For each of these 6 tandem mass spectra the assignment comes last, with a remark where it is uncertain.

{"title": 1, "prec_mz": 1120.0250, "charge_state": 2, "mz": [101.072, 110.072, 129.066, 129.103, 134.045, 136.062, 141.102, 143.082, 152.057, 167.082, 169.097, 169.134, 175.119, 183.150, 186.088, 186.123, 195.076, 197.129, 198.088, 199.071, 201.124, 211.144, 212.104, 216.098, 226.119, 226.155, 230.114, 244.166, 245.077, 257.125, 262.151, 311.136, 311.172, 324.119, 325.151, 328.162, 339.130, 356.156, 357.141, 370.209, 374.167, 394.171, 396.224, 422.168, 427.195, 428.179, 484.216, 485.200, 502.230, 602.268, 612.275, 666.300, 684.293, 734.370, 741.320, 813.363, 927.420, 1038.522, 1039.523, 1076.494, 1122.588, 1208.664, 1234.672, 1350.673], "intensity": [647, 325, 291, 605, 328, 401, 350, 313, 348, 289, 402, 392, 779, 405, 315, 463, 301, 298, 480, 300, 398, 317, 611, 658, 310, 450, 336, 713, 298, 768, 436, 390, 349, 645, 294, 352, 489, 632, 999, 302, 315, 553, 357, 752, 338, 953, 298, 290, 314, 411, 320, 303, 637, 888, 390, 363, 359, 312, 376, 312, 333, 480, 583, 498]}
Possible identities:
  QSSAAGQAGMPVNLSGTGLTS(+79.97)PK 0.80
  QSSAAGQAGMPVNLSGTGLT(+79.97)SPK 0.05
The fragments leave the site open.
Source protein: Cullin binding protein CanA (NCU08875, V5IKW9)
Ions assigned, assuming the first: 101.072 is a1; 129.103 is y1-H2O; 198.088 is b2-H2O; 199.071 is b2-NH3; 212.104 is SAA-H2O internal; 216.098 is b2; 226.155 is y2-H2O; 230.114 is SAA internal; 244.166 is y2; 257.125 is AGQ internal; 311.172 is PVN internal; 328.162 is AAGQ internal; 356.156 is b4-H2O; 357.141 is b4-NH3; 374.167 is b4; 427.195 is b5-H2O; 428.179 is b5-NH3; 484.216 is b6-H2O; 485.200 is b6-NH3; 502.230 is b6; 612.275 is b7-H2O; 684.293 is b8-NH3; 741.320 is b9-NH3; 927.420 is y9; 1350.673 is y13

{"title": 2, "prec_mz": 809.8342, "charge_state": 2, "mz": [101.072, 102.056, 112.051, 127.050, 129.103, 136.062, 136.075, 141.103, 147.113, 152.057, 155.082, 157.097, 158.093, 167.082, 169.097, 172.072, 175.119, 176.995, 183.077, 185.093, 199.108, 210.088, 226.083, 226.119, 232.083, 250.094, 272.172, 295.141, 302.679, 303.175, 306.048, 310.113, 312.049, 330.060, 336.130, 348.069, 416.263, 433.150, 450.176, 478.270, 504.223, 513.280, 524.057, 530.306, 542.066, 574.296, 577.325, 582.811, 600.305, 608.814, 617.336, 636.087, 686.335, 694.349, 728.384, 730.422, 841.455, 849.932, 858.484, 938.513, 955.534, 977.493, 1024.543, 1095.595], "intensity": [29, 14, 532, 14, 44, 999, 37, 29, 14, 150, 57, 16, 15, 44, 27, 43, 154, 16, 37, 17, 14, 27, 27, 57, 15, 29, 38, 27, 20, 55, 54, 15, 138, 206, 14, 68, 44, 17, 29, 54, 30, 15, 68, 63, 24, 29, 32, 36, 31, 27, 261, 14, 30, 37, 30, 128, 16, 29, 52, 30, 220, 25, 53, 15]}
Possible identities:
  NGSS(+79.97)AS(+79.97)PQLSNLQR 0.60
  NGS(+79.97)SAS(+79.97)PQLSNLQR 0.35
The fragments leave the site open.
Source protein: Nrm1 (NCU04927, Q7S3U0)
Ions assigned, assuming the first: 101.072 is imm. Q; 158.093 is y1-NH3; 172.072 is b2; 175.119 is y1; 303.175 is y2; 416.263 is y3; 478.270 is y8^2; 513.280 is y4-NH3; 530.306 is y4; 600.305 is y5-NH3; 617.336 is y5; 730.422 is y6; 841.455 is y7-NH3; 858.484 is y7; 938.513 is y8-NH3; 955.534 is y8; 1095.595 is y10-H3PO4

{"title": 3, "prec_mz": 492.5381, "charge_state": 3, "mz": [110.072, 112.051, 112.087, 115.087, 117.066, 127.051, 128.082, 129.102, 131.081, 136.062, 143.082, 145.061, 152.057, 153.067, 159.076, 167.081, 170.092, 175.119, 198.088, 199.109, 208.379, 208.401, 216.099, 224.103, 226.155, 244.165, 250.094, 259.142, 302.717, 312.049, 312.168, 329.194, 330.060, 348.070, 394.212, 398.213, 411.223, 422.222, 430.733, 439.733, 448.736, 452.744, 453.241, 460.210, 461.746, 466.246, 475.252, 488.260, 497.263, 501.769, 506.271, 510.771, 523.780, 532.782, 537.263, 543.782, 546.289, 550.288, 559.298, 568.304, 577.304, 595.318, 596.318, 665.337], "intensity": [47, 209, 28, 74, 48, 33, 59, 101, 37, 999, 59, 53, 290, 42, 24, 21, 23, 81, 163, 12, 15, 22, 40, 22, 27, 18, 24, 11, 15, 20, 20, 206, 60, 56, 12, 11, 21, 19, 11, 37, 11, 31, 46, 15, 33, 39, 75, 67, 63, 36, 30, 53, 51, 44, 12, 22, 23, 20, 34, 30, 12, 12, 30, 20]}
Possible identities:
  GSAAATS(+79.97)RPTS(+79.97)PGR 0.55
  GS(+79.97)AAATSRPTS(+79.97)PGR 0.25
The fragments leave the site open.
Ions assigned, assuming the first: 112.087 is imm. R-NH3; 117.066 is a2; 127.051 is b2-H2O; 145.061 is b2; 175.119 is y1; 198.088 is b3-H2O; 216.099 is b3; 312.168 is y3-NH3; 329.194 is y3; 398.213 is y4-H3PO4; 460.210 is y8-H3PO4^2; 596.318 is y6-H3PO4

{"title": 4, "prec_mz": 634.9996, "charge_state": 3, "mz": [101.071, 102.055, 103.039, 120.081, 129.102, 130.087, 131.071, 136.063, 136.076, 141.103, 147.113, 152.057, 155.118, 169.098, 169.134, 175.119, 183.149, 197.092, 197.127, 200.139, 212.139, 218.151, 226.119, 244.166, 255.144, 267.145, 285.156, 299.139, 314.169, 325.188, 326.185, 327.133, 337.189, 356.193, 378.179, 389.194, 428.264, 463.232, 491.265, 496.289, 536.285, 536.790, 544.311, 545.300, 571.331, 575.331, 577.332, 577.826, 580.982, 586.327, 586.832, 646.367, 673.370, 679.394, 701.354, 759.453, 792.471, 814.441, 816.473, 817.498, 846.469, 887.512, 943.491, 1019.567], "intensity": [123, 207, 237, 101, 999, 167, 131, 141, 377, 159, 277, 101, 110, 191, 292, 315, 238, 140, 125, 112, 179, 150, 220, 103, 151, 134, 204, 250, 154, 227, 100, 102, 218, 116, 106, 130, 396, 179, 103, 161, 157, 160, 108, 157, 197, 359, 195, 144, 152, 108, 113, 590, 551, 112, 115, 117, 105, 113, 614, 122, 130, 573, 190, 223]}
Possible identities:
  IPVRPSAAT(+79.97)GSLPINMAK 0.70
  IPVRPSAATGS(+79.97)LPINMAK 0.15
The fragments leave the site open.
Source protein: Serine/threonine protein kinase (stk-39, Q7SBS5)
Ions assigned, assuming the first: 129.102 is y1-H2O; 130.087 is y1-NH3; 147.113 is y1; 183.149 is a2; 200.139 is y2-H2O; 218.151 is y2; 337.189 is y6^2; 463.232 is y4; 673.370 is y6; 792.471 is b8; 846.469 is y17-H3PO4^2; 1019.567 is b11-H3PO4

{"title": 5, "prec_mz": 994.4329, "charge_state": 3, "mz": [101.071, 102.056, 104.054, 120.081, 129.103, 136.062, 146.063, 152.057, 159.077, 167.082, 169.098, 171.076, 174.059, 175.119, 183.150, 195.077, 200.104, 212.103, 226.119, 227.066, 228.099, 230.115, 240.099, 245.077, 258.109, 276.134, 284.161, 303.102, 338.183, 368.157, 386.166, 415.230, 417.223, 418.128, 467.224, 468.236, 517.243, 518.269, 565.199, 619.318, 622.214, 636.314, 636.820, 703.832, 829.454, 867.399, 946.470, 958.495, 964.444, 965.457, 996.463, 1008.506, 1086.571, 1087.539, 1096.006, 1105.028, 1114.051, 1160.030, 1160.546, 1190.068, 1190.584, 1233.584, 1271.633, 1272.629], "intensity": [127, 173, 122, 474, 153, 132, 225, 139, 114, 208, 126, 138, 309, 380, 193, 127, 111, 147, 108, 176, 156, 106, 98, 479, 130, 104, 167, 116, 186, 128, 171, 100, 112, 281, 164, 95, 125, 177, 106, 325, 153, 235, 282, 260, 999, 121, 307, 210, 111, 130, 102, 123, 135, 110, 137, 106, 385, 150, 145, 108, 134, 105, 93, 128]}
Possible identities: unknown

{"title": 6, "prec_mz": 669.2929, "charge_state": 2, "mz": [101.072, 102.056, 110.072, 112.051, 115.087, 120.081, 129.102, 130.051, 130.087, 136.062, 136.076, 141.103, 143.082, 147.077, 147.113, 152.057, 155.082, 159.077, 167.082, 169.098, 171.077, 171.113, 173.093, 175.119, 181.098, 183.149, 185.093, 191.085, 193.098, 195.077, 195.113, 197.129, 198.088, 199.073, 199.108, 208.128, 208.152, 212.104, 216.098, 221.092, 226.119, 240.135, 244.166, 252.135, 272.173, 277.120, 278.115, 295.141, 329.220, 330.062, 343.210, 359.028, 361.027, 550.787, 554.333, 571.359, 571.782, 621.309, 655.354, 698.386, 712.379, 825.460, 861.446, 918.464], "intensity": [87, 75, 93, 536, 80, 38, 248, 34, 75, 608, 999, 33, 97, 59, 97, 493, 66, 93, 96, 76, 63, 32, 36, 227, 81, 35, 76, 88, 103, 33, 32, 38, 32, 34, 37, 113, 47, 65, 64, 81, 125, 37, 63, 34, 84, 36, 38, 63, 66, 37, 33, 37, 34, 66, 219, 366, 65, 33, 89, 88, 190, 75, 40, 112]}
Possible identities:
  TGYGYGSPQS(+79.97)LK 0.85
  TGYGYGS(+79.97)PQSLK 0.15
The fragments leave the site open.
Molecular formula: C56H85N14O22P
Source protein: 1-phosphatidylinositol-4-phosphate 5-kinase (mss4, Q7S575)
Ions assigned, assuming the first: 101.072 is imm. Q; 129.102 is y1-H2O; 130.087 is y1-NH3; 136.076 is imm. Y; 147.113 is y1; 159.077 is b2; 278.115 is GYG internal; 329.220 is y3-H3PO4; 554.333 is y5-H3PO4; 698.386 is y7-H3PO4; 861.446 is y8-H3PO4; 918.464 is y9-H3PO4

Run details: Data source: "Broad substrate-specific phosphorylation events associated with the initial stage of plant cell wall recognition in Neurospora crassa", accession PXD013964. Source organism: Neurospora crassa. Peptides were generated by digestion with trypsin. What were the spectra measured on? Q Exactive.